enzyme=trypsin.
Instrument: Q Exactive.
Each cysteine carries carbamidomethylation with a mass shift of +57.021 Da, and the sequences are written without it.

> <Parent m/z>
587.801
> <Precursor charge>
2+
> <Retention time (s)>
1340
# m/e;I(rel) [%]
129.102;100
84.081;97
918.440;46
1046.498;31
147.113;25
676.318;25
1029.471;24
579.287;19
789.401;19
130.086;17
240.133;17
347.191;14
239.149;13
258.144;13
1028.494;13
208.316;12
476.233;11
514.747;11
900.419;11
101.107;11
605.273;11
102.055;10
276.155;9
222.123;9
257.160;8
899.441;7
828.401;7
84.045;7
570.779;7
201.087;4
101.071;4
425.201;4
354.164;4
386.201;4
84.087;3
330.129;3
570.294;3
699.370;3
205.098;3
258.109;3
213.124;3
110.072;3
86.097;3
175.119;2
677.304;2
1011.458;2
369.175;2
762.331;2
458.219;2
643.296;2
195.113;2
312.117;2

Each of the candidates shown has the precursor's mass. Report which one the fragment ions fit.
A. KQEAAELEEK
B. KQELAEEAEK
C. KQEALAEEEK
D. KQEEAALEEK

Option B: KQELAEEAEK. Tally of matched b and y ions: 10 for A, 16 for B, 11 for C and 10 for D.

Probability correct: 99%
Annotated peaks:
mz,ion
84.045,E-H2O immonium
84.081,K-NH3 immonium
86.097,L/I immonium
101.071,Q immonium
101.107,a1
102.055,E immonium
129.102,y1-H2O
130.086,y1-NH3
147.113,y1
201.087,int AE
239.149,b2-H2O
240.133,b2-NH3
257.160,b2
258.109,int QE
258.144,y2-H2O
276.155,y2
312.117,int AEE-H2O
330.129,int AEE
347.191,y3
369.175,b3-NH3
386.201,b3
458.219,y4-H2O
476.233,y4
514.747,b9++
579.287,parent-NH3++
605.273,y5
676.318,y6
699.370,b6
789.401,y7
828.401,b7
899.441,b8
900.419,y8-H2O
918.440,y8
1011.458,b9-NH3
1028.494,b9
1029.471,y9-NH3
1046.498,y9